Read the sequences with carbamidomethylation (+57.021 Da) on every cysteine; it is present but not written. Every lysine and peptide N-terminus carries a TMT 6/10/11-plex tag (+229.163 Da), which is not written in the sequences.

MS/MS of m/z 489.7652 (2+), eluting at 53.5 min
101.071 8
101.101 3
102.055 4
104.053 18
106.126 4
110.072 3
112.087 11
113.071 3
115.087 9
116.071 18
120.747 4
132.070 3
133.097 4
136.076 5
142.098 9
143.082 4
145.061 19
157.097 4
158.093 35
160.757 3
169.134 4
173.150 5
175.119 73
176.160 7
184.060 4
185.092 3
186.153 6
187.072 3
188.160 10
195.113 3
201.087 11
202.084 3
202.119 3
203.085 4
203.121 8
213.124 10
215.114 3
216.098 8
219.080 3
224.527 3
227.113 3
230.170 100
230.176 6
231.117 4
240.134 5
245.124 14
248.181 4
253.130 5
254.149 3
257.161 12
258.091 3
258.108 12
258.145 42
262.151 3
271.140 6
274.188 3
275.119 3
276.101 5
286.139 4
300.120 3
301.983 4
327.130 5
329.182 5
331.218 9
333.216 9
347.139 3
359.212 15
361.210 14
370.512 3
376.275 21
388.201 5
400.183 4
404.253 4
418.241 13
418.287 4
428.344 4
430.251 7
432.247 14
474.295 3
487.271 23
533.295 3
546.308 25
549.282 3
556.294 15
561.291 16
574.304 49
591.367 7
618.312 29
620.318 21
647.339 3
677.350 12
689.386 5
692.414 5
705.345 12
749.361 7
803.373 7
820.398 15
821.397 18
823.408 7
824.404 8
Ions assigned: 175.119: y1 | 274.188: y2 | 549.282: y5 | 620.318: y6 | 359.212: b1 | 430.251: b2 | 487.271: b3 | 574.304: b4 | 705.345: b5 | 158.093: y1-NH3 | 257.161: y2-NH3 | 388.201: y3-NH3 | 556.294: b4-H2O | 331.218: a1 | 546.308: a4 | 677.350: a5 | 216.098: int(AGS) | 258.091: int(GSM-H2O) | 276.101: int(GSM) | 347.139: int(AGSM) | 102.055: Imm-E | 104.053: Imm-M | 112.087: Imm-R-NH3 | 230.170: tag ion
Rank 1: EAGSMVR
Conf.: 0.95
Chemical formula: C37[13C]4H72N11[15N]O13S | Theoretical neutral mass: 977.5167 Da | Intensity explained: 46% | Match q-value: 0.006 | Measured neutral mass: 977.516 Da

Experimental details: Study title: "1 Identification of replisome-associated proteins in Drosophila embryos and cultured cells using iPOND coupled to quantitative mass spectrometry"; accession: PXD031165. The sample comes from Drosophila melanogaster. Conditions of this sample: material: whole embryos; time: 3-5 h after egg laying (post-MZT); extract: iPOND streptavidin pull-down of EdU-labelled nascent chromatin; multiplexed conditions: EdU pulse and thymidine chase replicates. Digestion was done with trypsin. Fragmentation used: HCD.